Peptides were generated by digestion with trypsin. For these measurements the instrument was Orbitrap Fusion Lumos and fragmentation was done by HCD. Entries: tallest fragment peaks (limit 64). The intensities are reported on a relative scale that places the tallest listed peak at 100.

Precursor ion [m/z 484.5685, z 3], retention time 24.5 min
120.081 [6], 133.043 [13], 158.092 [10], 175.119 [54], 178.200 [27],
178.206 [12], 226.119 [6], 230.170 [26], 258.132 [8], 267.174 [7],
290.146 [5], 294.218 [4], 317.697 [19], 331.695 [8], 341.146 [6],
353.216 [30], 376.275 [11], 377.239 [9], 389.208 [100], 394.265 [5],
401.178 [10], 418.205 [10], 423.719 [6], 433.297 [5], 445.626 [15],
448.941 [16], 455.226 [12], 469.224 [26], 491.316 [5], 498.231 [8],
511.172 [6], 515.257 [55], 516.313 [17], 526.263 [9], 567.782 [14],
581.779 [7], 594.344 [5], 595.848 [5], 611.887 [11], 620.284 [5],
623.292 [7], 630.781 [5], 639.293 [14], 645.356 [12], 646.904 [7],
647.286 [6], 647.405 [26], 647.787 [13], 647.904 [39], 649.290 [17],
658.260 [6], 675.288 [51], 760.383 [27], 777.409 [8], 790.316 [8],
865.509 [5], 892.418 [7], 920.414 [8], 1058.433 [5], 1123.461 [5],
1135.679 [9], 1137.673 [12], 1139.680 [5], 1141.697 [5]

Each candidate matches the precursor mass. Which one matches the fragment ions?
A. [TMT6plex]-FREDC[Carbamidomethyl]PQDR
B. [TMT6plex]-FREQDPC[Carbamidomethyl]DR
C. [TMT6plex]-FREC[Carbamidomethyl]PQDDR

A: [TMT6plex]-FREDC[Carbamidomethyl]PQDR. Matching b and y ions: 15 for A, 8 for B and 8 for C.

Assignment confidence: 99%
What each peak is: 389.208 [b4^2+], 515.257 [y4], 175.119 [y1], 675.288 [y5], 760.383 [b4-17], 230.170 [intact tag], 469.224 [b5^2+], 516.313 [b2-17], 639.293 [b8^2+], 133.043 [immonium C(cam)], 645.356 [b3-17], 418.205 [y3], 158.092 [y1-17], 401.178 [y3-17], 377.239 [b1], 790.316 [y6], 258.132 [y4^2+], 498.231 [y4-17], 920.414 [b5-17], 777.409 [b4], 331.695 [b3^2+], 267.174 [b2^2+], 581.779 [b7^2+], 658.260 [y5-17], 120.081 [immonium F], 341.146 [internal PQD], 226.119 [internal PQ], 630.781 [b8-17^2+], 1058.433 [y8-17], 290.146 [y2]